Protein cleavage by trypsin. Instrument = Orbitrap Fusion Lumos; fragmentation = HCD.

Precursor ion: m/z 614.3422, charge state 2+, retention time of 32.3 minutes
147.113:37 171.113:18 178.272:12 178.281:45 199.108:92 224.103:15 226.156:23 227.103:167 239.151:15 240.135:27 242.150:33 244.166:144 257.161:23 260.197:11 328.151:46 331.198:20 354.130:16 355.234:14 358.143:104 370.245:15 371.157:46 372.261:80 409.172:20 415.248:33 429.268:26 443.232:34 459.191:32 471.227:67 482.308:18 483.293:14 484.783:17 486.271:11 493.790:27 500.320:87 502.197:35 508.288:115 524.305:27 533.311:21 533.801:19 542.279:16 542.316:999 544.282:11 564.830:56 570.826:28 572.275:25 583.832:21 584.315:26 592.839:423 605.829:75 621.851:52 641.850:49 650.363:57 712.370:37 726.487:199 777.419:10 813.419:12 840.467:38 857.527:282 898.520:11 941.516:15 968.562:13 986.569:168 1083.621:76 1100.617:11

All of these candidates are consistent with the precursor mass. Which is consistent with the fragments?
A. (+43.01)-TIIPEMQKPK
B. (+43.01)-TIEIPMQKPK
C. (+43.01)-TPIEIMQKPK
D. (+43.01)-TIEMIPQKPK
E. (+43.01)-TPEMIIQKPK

E
Per candidate, the matched b and y ions number 6 for A, 6 for B, 8 for C, 6 for D and 13 for E.

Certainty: 90%
Fragment ions:
* 147.113 = y(1)
* 199.108 = internal PE-CO
* 224.103 = b(2)-H2O
* 226.156 = y(2)-H2O
* 227.103 = internal PE
* 242.150 = internal IQ
* 244.166 = y(2)
* 257.161 = internal QK
* 355.234 = y(3)-NH3
* 358.143 = internal PEM
* 370.245 = internal IQK
* 371.157 = b(3)
* 372.261 = y(3)
* 429.268 = y(7) 2+
* 471.227 = internal PEMI
* 482.308 = y(4)-H2O
* 483.293 = y(4)-NH3
* 484.783 = y(8)-H2O 2+
* 493.790 = y(8) 2+
* 500.320 = y(4)
* 502.197 = b(4)
* 533.311 = y(9)-H2O 2+
* 533.801 = y(9)-NH3 2+
* 542.316 = y(9) 2+
* 584.315 = internal PEMII
* 605.829 = p-NH3 2+
* 712.370 = internal PEMIIQ
* 726.487 = y(6)
* 857.527 = y(7)
* 968.562 = y(8)-H2O
* 986.569 = y(8)
* 1083.621 = y(9)